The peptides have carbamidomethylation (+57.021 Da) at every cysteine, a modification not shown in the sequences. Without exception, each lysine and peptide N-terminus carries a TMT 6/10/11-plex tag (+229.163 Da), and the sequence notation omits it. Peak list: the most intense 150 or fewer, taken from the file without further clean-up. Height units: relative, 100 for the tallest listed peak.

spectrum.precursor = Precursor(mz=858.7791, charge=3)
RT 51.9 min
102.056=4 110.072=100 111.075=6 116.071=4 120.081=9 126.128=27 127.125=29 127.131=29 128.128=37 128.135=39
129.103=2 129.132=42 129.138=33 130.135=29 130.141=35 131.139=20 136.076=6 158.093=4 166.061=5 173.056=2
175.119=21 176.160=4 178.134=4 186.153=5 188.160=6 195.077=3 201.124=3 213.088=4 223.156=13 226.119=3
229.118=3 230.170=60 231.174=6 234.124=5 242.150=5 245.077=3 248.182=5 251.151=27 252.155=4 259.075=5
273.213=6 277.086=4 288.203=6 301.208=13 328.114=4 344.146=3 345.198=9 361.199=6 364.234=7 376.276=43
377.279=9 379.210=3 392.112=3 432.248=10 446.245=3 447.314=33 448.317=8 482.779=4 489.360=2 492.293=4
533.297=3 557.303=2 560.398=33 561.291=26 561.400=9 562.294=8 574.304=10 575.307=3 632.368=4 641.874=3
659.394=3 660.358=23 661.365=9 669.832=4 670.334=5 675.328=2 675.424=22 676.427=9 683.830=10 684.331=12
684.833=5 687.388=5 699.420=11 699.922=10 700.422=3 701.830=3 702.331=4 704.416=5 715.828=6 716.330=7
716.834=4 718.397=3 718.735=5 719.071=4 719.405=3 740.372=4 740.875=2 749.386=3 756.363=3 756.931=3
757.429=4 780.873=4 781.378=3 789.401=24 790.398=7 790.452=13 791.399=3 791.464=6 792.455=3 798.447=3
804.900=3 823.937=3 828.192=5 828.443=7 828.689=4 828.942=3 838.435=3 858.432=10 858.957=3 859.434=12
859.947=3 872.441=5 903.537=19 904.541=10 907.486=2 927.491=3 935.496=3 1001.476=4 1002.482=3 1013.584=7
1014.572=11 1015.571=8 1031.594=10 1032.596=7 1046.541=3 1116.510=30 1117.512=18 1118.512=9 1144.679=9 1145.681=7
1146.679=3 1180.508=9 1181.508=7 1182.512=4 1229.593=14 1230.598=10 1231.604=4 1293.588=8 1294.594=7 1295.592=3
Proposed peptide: AMEVEM[+15.9949]EDLHLQIDDIAK
Confidence in the match: 99%
Formula: C105[13C]8H186N24[15N]2O37S2 | Cleavages seen: 15 of 17 | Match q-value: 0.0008
Marked peaks:
| m/z | ion |
|---|---|
| 102.056 | imm. E |
| 110.072 | imm. H |
| 111.075 | imm. H M+1 |
| 126.128 | reporter ion |
| 127.125 | reporter ion |
| 127.131 | reporter ion |
| 128.128 | reporter ion |
| 128.135 | reporter ion |
| 129.132 | reporter ion |
| 129.138 | reporter ion |
| 130.135 | reporter ion |
| 130.141 | reporter ion |
| 131.139 | reporter ion |
| 201.124 | internal EV-CO |
| 223.156 | internal LH-CO |
| 229.118 | internal EV |
| 230.170 | cleaved tag |
| 231.174 | cleaved tag M+1 |
| 242.150 | internal LQ |
| 245.077 | internal ED |
| 251.151 | internal LH |
| 252.155 | internal LH M+1 |
| 259.075 | internal EM[+15.9949]-H2O |
| 273.213 | a1 |
| 277.086 | internal EM[+15.9949] |
| 301.208 | b1 |
| 344.146 | internal IDD |
| 364.234 | internal LHL |
| 376.276 | y1 |
| 377.279 | y1 M+1 |
| 379.210 | internal HLQ |
| 392.112 | internal M[+15.9949]ED |
| 432.248 | b2 |
| 447.314 | y2 |
| 448.317 | y2 M+1 |
| 492.293 | internal LHLQ |
| 533.297 | a3 |
| 560.398 | y3 |
| 561.291 | b3 |
| 561.400 | y3 M+1 |
| 562.294 | b3 M+1 |
| 632.368 | y9-H2O++ |
| 660.358 | b4 |
| 661.365 | b4 M+1 |
| 675.424 | y4 |
| 676.427 | y4 M+1 |
| 715.828 | b10++ |
| 716.330 | b10++ M+1 |
| 716.834 | b10++ M+2 |
| 789.401 | b5 |
| 790.398 | b5 M+1 |
| 790.452 | y5 |
| 791.399 | b5 M+2 |
| 872.441 | b6-CH4SO |
| 903.537 | y6 |
| 904.541 | y6 M+1 |
| 1001.476 | b7-CH4SO |
| 1002.482 | b7-CH4SO M+1 |
| 1013.584 | y7-H2O |
| 1014.572 | y7-NH3 |
| 1015.571 | y7-NH3 M+1 |
| 1031.594 | y7 |
| 1032.596 | y7 M+1 |
| 1116.510 | b8-CH4SO |
| 1117.512 | b8-CH4SO M+1 |
| 1118.512 | b8-CH4SO M+2 |
| 1144.679 | y8 |
| 1145.681 | y8 M+1 |
| 1146.679 | y8 M+2 |
| 1180.508 | b8 |
| 1181.508 | b8 M+1 |
| 1182.512 | b8 M+2 |
| 1229.593 | b9-CH4SO |
| 1230.598 | b9-CH4SO M+1 |
| 1231.604 | b9-CH4SO M+2 |
| 1293.588 | b9 |
| 1294.594 | b9 M+1 |
| 1295.592 | b9 M+2 |

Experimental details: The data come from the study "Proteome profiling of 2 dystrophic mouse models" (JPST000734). Source species: Mus musculus. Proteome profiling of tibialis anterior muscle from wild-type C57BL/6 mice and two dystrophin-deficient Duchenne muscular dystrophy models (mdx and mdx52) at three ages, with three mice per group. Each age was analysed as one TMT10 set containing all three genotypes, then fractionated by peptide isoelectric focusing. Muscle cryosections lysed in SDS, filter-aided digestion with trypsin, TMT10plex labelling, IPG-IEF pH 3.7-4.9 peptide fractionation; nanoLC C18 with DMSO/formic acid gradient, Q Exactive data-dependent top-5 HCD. Experimental condition: strain: C57BL/6 background; material: tibialis anterior muscle; health: mixed: healthy and Duchenne muscular dystrophy models; multiplexed genotypes: wild type, mdx, mdx52 (3 mice each); fraction: IEF fraction 18. The protein sample was treated with trypsin for digestion. Mass spectrometer Q Exactive, fragmentation HCD.